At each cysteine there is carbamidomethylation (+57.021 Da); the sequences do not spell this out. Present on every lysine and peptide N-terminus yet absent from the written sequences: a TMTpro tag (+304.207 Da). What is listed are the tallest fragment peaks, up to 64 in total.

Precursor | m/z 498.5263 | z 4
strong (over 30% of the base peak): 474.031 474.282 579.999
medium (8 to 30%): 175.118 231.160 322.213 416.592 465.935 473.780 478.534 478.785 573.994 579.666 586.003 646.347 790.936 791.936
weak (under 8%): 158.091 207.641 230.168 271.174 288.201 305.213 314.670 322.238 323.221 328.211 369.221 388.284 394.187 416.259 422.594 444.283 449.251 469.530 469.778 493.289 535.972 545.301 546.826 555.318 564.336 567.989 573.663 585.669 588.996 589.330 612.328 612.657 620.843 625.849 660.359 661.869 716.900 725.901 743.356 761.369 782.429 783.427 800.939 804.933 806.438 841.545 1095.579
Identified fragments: y1+ (175.118), y2+ (288.201), y3+ (416.259), y4+ (545.301), y5+ (646.347), y6+ (761.369), y8++ (625.849), b1++ (231.160), b6+++ (449.251), y1-NH3+ (158.091), y2-NH3+ (271.174), y5-H2O++ (314.670), y6-H2O+ (743.356), y9-H3PO4++ (660.359), y10-H3PO4++ (716.900), b3-H3PO4++ (322.213), precursor-H3PO4++++ (474.031), cleaved tag (305.213), precursor-H3PO4++++ isotope (474.282)
Sequence: RLS[+79.9663]GKDTEQIR (99%)
Modifications: phosphorylation on S3
Calculated monoisotopic mass: 1990.0858 Da
Mass error: -4.9 ppm
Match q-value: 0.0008
Neutral mass: 1990.076 Da

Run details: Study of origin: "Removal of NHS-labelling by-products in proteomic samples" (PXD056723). Organisms in this study: Homo sapiens and Bos taurus. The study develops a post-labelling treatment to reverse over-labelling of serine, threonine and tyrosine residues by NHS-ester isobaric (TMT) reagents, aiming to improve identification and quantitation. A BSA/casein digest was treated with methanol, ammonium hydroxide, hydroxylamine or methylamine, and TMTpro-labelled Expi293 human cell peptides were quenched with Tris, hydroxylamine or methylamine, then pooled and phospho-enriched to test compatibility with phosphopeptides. Digestion of the proteins employed trypsin. For these measurements the instrument was Orbitrap Ascend and fragmentation was done by HCD.